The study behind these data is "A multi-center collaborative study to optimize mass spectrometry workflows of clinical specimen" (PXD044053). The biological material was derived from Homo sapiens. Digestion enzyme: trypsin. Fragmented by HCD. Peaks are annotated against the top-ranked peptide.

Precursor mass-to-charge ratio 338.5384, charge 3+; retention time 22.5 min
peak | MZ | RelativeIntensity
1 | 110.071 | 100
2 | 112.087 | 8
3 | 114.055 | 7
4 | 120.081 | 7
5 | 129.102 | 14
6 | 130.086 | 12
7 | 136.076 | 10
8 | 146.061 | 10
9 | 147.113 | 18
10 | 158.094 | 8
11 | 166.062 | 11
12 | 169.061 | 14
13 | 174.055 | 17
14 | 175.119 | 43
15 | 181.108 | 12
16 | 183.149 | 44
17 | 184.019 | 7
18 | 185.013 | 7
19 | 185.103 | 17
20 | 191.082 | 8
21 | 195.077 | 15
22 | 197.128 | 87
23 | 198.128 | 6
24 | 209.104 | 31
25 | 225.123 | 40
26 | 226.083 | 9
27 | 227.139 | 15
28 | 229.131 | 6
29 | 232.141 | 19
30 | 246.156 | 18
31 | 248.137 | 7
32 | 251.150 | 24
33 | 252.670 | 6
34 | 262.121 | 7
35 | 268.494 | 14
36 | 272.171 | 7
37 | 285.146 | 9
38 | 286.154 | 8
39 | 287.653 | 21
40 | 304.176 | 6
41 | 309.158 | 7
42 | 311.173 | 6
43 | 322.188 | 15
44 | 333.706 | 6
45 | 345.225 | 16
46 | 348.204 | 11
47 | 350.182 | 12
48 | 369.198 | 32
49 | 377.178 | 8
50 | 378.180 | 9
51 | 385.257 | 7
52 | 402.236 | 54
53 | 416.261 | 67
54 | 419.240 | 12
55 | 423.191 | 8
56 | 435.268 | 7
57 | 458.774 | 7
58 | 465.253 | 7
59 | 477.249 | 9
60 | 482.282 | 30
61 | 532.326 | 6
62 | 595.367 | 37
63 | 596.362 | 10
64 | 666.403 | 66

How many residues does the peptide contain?
9 residues in total.

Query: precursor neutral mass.
1012.593 Da, where the mass equals 3 times (m/z − 1.00728).

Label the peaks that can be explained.
175.12 y1
232.14 y2
369.20 y3
185.10 y3^2
482.28 y4
595.37 y5
666.40 y6
333.71 y6^2
402.24 y7^2
268.49 y7^3
458.77 y8^2
348.20 b3
419.24 b4
532.33 b5
158.09 y1-NH3
465.25 y4-NH3
183.15 a2
181.11 int. HA-CO
209.10 int. HA
251.15 int. LH
322.19 int. LHA
435.27 int. LHAL
110.07 H immonium
112.09 R-NH3 immonium

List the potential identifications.
- PLHALLHGR	secure